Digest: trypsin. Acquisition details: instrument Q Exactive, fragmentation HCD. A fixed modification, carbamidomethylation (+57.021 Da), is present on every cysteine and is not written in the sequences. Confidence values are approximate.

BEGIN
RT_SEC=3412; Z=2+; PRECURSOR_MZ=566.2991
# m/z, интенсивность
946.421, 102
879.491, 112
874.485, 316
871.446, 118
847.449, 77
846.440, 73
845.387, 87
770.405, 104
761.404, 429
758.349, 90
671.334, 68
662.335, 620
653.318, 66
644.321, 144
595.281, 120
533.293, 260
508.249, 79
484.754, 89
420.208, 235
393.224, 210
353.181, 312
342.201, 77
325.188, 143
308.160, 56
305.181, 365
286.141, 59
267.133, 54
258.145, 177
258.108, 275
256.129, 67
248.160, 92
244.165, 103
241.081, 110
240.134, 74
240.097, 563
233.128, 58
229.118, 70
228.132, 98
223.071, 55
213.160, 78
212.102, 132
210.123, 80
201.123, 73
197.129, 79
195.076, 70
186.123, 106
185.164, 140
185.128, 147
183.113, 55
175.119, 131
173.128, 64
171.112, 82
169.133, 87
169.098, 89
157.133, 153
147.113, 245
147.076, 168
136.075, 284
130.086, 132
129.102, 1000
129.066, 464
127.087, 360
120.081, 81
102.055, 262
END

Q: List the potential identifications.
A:
1. EQLVEIDGTK, very strong, 99%

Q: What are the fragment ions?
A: a(1) (102.055); y(1)-H2O (129.102); y(1)-NH3 (130.086); y(1) (147.113); int. LV-CO (185.164); int. VE-CO (201.123); int. LV (213.160); int. VE (229.118); b(2)-H2O (240.097); b(2)-NH3 (241.081); y(2) (248.160); b(2) (258.108); y(5)-H2O²⁺ (258.145); int. IDG (286.141); y(3) (305.181); int. LVE (342.201); b(3)-H2O (353.181); y(4) (420.208); y(5) (533.293); y(6)-H2O (644.321); y(6) (662.335); y(7) (761.404); y(8) (874.485)

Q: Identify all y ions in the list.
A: y1, y2, y3, y4, y5, y6, y7 and y8.